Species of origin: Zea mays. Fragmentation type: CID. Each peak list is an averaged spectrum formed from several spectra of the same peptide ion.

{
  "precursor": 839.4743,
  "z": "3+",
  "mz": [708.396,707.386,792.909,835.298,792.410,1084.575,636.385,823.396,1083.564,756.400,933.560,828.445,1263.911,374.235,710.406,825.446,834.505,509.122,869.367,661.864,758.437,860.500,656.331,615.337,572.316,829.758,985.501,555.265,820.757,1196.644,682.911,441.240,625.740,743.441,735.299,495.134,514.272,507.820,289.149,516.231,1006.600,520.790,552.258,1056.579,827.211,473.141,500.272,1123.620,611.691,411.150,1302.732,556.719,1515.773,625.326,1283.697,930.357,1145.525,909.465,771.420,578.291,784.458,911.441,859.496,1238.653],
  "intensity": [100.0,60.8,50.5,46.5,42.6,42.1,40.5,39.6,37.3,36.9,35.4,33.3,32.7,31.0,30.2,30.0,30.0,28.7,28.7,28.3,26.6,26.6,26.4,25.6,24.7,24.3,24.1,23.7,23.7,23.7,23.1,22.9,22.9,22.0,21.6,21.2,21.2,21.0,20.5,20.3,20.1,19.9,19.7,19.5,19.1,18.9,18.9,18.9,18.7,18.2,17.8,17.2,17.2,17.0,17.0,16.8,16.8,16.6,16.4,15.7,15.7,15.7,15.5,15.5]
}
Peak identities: 374.235 is y4, 933.560 is y9, 441.240 is b5, 1083.564 is b12, 1196.644 is b13, 1302.732 is y13-18, 708.396 is y14-18(2+), 758.437 is y15-17(2+), 909.465 is b10-18, 1084.575 is b12 isotope
First choice: GVQGVASQISGVLSTQALLYAVGLGK, probability 90%
PTMs: none
Intensity explained: 21%